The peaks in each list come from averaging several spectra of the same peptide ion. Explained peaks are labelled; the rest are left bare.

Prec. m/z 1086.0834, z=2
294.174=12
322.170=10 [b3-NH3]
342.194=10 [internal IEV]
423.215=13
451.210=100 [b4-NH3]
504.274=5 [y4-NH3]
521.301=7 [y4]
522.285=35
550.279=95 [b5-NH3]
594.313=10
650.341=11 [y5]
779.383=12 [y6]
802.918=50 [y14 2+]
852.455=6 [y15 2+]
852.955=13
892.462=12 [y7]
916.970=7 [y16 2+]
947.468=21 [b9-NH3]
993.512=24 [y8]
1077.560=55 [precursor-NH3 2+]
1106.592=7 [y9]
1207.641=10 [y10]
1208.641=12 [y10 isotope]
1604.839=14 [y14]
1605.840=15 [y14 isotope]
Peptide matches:
  QPIEVPSNVTLTLEEQFVK (very high, 99%)
Modifications: none | Chemical formula: C98H159N23O32 | Calculated mass: 2170.1522 Da | Share of listed intensity explained: 85% | Residues the ladder does not order: Q1-I3, P6-V9, Q16-K19

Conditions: Species sampled: Zea mays. Precursor fragmentation: CID.